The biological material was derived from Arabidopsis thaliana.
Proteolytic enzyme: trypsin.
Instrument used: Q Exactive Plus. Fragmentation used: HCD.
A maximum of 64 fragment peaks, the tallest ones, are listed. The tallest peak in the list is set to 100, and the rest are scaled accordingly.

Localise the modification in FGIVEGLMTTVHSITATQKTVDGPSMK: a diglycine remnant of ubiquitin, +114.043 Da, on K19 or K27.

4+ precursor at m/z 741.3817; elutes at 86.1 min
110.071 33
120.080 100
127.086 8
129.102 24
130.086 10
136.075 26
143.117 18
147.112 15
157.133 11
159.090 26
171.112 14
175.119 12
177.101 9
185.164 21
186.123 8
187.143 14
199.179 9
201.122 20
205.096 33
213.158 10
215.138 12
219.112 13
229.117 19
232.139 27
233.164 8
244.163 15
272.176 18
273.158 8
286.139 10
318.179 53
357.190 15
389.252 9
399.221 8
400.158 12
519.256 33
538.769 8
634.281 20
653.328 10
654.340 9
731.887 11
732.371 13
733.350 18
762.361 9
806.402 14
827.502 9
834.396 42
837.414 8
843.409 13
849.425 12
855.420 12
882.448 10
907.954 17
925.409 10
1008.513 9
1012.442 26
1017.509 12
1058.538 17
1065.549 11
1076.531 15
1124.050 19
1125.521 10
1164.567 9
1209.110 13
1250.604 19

The fragment evidence, y5+ at 519.256, y6+ at 634.281 and y8+ at 834.396, agrees with K19 but not with K27. The residue carrying it is K19: FGIVEGLMTTVHSITATQK[GG]TVDGPSMK.

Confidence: 0.99
Marked peaks: immonium H = 110.071, immonium F = 120.080, y1-H2O+ = 129.102, y1-NH3+ = 130.086, int GI-CO = 143.117, y1+ = 147.112, int GI = 171.112, a2+ = 177.101, int IV-CO = 185.164, int IT-CO = 187.143, int TV = 201.122, b2+ = 205.096, int IV = 213.158, int IT = 215.138, int VE = 229.117, int VEG = 286.139, b3+ = 318.179, int GIVE = 399.221, y5+ = 519.256, y9++ = 538.769, y6+ = 634.281, y11++ = 653.328, y7+ = 733.350, y22+++ = 806.402, y8+ = 834.396, y23+++ = 849.425, y24+++ = 882.448, y16++ = 907.954, y19++ = 1058.538, y9+ = 1076.531, y20++ = 1124.050, y22++ = 1209.110